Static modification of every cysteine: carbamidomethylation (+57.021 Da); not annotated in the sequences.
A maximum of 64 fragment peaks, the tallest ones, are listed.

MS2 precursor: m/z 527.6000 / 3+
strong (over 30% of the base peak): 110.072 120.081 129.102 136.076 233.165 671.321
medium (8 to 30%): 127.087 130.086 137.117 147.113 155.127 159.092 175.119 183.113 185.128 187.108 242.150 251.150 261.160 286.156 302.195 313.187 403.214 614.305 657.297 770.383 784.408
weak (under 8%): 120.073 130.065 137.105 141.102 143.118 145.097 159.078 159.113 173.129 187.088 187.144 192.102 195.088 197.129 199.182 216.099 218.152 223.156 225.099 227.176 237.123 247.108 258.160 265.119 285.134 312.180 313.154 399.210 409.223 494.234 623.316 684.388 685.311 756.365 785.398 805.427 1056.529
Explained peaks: 175.119 y1 | 312.180 y2 | 399.210 y3 | 614.305 y5 | 671.321 y6 | 784.408 y7 | 1056.529 y10 | 261.160 b2 | 233.165 a2 | 159.078 internal TG | 216.099 internal SQ | 225.099 internal SH | 237.123 internal YT-CO | 242.150 internal QI | 247.108 internal YT-H2O | 265.119 internal YT | 110.072 H immonium | 120.081 F immonium | 136.076 Y immonium
Possible sequences:
1) FLYTGSQIGSQSHR, 0.99
PTMs: none
Calculated mass: 1579.7743 Da
Precursor mass error: +2.4 ppm
Explained intensity: 54%
Source protein: E3 ubiquitin-protein ligase RNF149 (RNF149, Q8NC42)
Protein positions: 227-240
Organism: Homo sapiens
Neutral mass: 1579.778 Da
Order not fixed by the main ion series: F1-L2, Y3-T4, G5-Q7, S10-Q11

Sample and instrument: The origin of the sample is Homo sapiens. The sample: material: eutopic endometrial stromal cells; method: SILAC spike-in standard, Q Exactive LC-MS/MS. Enzyme: trypsin. These are HCD spectra.